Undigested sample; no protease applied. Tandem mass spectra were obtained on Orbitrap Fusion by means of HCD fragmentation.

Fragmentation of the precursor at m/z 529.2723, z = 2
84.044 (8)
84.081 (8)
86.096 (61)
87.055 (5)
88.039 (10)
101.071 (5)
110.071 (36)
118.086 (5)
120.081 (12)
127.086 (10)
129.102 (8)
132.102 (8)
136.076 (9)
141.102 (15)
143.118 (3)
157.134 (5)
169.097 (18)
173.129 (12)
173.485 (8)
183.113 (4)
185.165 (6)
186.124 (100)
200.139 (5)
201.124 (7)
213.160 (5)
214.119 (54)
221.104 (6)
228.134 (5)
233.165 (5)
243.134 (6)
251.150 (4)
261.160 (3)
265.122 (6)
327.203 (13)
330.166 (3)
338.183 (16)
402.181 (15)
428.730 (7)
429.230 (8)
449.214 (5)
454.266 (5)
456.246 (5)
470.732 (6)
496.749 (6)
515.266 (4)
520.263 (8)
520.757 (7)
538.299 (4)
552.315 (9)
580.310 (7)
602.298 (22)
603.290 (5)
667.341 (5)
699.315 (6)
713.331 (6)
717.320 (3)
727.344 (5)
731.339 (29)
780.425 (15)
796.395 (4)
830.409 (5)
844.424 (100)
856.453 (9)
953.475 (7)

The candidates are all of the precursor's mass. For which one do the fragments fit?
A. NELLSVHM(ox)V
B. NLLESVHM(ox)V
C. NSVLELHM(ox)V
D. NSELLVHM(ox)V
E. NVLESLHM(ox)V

E

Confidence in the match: 0.99
Marked peaks:
844.424  y7
186.124  a2
86.096  imm L/I
214.119  b2
110.071  imm H
731.339  y6
602.298  y5
338.183  y3-CH4SO
780.425  y7-CH4SO
402.181  y3
327.203  b3
520.263  parent-H2O^2+
84.044  imm E-H2O
201.124  y2-CH4SO
520.757  parent-NH3^2+
713.331  y6-H2O
185.165  internal-VL-CO
470.732  b8^2+
243.134  internal-LE
265.122  y2
87.055  a1
118.086  y1
456.246  b4
213.160  internal-VL
667.341  y6-CH4SO
251.150  internal-LH
515.266  y4
538.299  y5-CH4SO
330.166  internal-LES